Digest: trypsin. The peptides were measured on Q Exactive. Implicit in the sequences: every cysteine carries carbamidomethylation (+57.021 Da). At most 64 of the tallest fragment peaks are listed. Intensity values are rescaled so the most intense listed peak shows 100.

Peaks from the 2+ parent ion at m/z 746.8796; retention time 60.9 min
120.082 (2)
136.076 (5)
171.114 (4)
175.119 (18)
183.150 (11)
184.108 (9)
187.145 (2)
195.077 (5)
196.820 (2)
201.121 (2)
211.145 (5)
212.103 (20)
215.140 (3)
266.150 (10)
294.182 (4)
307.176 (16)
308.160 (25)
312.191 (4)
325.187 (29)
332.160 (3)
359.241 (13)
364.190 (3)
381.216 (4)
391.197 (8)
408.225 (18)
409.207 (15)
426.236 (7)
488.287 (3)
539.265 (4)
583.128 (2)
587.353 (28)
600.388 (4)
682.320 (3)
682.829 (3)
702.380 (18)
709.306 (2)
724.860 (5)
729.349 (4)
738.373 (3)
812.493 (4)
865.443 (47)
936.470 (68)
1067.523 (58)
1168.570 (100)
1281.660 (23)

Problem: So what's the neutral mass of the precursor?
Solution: 1491.745 Da, calculated as (m/z − 1.00728) × 2.

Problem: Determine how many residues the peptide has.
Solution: Peptide length = 13 residues.

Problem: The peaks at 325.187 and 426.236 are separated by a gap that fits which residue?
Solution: The step is 101.049; threonine (T) has residue mass 101.048 and matches it.

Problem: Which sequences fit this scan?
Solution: {"NPLTMAYDVEAIR": "99%"}

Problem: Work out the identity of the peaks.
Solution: Imm-Y at 136.076, y1 at 175.119, int PL-CO at 183.150, a2 at 184.108, int LT-CO at 187.145, b2-NH3 at 195.077, int PL at 211.145, b2 at 212.103, int LT at 215.140, int PLT-H2O at 294.182, b3-H2O at 307.176, b3-NH3 at 308.160, int PLT at 312.191, b3 at 325.187, y3 at 359.241, b4-H2O at 408.225, b4-NH3 at 409.207, b4 at 426.236, y4 at 488.287, b5-H2O at 539.265, y5 at 587.353, y6 at 702.380, y7 at 865.443, y9 at 1067.523, y10 at 1168.570, y11 at 1281.660

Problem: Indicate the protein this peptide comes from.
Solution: Cysteine desulfurase (BruAb1_0943, Q57DH7), residues 5 to 17.

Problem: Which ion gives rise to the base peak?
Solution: It is y10 at m/z 1168.570: the last 10 residues (TMAYDVEAIR), charge 1+.

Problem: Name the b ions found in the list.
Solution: b2, b3 and b4.